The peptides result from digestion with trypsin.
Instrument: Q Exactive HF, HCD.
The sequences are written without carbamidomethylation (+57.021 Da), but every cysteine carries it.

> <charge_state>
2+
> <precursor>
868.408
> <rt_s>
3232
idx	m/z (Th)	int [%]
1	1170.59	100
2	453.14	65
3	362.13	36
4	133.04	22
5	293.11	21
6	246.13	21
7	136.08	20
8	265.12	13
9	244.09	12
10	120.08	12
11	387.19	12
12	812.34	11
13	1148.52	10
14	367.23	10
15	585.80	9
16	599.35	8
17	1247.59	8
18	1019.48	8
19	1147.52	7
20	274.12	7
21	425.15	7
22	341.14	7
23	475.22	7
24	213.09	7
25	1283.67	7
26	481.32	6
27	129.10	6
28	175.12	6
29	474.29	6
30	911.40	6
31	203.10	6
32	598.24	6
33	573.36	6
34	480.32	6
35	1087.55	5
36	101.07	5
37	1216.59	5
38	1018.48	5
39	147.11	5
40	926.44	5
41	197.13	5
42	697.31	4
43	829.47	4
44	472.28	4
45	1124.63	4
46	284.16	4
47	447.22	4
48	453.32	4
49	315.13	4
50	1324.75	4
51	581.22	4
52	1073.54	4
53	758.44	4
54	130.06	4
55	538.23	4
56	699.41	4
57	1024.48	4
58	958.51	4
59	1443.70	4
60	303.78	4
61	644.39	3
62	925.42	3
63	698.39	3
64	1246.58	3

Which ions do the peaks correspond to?
129.10 -> y1-H2O, 133.04 -> imm(C(cam)), 136.08 -> imm(Y), 147.11 -> y1, 213.09 -> int(PD), 246.13 -> int(CI-CO), 265.12 -> a2, 274.12 -> int(CI), 293.11 -> b2, 315.13 -> int(EAN), 425.15 -> a3, 453.14 -> b3, 474.29 -> y4, 573.36 -> y5, 585.80 -> y11²⁺, 598.24 -> int(PDEANA), 644.39 -> y6, 758.44 -> y7, 829.47 -> y8, 958.51 -> y9, 1073.54 -> y10, 1170.59 -> y11, 1283.67 -> y12, 1443.70 -> y13

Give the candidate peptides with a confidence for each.
YECIPDEANAVDVLK, probability 99%

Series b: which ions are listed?
b2 and b3.

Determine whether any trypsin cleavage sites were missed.
There are none.

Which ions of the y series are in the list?
y1, y4, y5, y6, y7, y8, y9, y10, y11, y12 and y13.

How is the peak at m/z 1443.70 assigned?
It is y13 at m/z 1443.70: the last 13 residues (CIPDEANAVDVLK), charge 1+.